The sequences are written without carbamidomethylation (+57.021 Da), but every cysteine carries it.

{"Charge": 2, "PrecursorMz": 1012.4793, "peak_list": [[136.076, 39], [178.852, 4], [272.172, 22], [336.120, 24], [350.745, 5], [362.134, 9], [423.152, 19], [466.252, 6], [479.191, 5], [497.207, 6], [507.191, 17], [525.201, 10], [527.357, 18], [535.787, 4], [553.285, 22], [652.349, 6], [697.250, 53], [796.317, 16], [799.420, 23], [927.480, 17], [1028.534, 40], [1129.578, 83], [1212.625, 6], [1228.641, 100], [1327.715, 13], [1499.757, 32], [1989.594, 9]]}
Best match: (pyro)-QYSYGDVVTTQFVSGHPR (high, 99%)
Modified residues: cyclisation to pyroglutamate on the N-terminus
Formula: C91H130N24O29
Theoretical neutral mass: 2022.9436 Da
Backbone bonds with an ion: 12 of 17
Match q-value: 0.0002
From protein: Neutral ceramidase (LOC113497718, A0A7E5VXZ3)
Residues: 585-602
Species: Trichoplusia ni
Order not shown by the fragments: Q1-S3, G5-D6, G15-H16, P17-R18
Labelled peaks: Imm-Y 136.08; y2 272.17; internal YGD 336.12; b3 362.13; internal SYGD 423.15; y4 466.25; a4 497.21; b4-H2O 507.19; b4 525.20; y5 553.29; y6 652.35; b6 697.25; b7 796.32; y7 799.42; y8 927.48; y9 1028.53; y10 1129.58; y11 1228.64; y12 1327.72; y14 1499.76

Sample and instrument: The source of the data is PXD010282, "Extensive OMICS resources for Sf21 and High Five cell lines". The study's record names Spodoptera frugiperda and Trichoplusia ni. Sample conditions: strain: High Five; material: cells; extract: tryptic peptides, high pH reversed-phase prefractionated; method: MaxQuant Andromeda peak list, HCD FTMS. Proteins were cut into peptides with trypsin. These are deconvoluted peaks, so an ion of higher charge, the precursor included, can appear at its 1+ m/z.